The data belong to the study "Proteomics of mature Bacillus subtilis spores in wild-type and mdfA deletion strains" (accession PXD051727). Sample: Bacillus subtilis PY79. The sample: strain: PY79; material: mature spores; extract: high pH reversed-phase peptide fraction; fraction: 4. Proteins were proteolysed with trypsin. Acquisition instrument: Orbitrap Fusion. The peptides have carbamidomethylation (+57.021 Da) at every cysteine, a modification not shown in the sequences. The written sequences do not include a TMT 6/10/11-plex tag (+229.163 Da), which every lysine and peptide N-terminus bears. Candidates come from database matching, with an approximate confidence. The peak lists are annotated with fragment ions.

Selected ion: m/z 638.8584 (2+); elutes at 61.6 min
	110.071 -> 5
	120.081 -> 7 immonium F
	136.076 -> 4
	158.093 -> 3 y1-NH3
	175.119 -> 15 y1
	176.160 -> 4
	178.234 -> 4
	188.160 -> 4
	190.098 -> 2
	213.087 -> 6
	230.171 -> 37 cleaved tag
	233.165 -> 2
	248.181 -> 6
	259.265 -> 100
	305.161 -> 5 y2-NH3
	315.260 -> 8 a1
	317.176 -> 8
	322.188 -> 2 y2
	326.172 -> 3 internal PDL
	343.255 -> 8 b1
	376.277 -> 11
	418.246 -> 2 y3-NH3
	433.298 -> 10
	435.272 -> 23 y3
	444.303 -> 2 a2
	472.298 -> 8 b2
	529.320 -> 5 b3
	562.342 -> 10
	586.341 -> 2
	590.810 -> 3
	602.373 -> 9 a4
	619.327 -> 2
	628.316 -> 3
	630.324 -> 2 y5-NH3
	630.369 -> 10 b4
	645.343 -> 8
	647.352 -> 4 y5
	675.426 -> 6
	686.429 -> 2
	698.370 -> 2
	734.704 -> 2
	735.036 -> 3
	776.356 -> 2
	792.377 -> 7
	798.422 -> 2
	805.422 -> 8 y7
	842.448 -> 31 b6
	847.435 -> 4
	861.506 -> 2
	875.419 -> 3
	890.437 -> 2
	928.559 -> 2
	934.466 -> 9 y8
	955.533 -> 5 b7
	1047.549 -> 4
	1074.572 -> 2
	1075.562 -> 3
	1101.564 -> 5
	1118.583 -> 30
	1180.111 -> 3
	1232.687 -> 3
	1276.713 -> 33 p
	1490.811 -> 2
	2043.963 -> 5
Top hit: IEGTPDLFR
Estimated confidence: very high, 99%
Elemental formula: C55[13C]4H94N13[15N]O17; Calculated monoisotopic mass: 1275.7026 Da; Precursor mass error: -0.3 ppm; Intensity explained: 45%; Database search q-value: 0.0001; Protein match: GMP synthase [glutamine-hydrolyzing] (guaA, P29727); Measured neutral mass: 1275.702 Da; Order taken from the database: P5-D6